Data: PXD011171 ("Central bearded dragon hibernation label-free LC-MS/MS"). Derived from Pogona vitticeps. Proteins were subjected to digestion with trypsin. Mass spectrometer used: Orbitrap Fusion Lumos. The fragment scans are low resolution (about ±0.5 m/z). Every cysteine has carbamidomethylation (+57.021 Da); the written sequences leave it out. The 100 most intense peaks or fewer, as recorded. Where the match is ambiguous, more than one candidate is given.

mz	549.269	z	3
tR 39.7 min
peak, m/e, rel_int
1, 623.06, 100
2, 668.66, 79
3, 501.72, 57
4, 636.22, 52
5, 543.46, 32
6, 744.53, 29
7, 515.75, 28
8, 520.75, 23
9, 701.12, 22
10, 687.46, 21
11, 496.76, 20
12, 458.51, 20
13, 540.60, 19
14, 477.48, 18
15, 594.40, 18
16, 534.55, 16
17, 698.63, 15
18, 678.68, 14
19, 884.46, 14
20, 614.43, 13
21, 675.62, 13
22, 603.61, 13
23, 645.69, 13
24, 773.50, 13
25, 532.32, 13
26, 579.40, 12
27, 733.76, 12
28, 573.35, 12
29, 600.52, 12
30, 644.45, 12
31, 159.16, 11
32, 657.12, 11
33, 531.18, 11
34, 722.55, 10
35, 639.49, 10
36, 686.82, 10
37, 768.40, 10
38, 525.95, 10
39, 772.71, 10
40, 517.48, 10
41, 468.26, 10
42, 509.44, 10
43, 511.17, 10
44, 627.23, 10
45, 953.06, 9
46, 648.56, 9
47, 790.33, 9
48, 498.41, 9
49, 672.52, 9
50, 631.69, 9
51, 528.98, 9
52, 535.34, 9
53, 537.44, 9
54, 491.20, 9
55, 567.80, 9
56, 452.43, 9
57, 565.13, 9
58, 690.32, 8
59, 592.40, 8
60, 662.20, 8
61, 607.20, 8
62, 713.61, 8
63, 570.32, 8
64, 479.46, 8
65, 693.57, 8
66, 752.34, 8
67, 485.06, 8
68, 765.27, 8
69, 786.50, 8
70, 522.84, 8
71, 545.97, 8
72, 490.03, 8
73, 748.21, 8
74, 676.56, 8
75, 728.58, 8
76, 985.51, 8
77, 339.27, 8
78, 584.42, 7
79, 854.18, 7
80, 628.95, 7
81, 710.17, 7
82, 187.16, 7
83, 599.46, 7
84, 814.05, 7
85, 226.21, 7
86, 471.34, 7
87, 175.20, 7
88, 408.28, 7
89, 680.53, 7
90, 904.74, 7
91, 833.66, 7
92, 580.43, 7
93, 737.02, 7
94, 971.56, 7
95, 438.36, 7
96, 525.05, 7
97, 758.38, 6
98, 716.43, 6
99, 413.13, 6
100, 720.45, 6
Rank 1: TGDKGFSSTFTGERR - 99%
Modifications: none; Share of listed intensity explained: 19%; Protein match: Corrinoid adenosyltransferase MMAB (MMAB, A0A6J0UBW0); Protein's organism: Pogona vitticeps; Measured neutral mass: 1644.785 Da; Order not shown by the fragments: T1-G2, G5-F6, S8-T9, F10-T11, G12-R14
Fragment matches: y1 175.20, y4 517.48, y6 765.27, y8(2+) 477.48, y9(2+) 520.75, y11(2+) 623.06, y12(2+) 686.82, y13(2+) 744.53, b2 159.16, precursor-H2O(3+) 543.46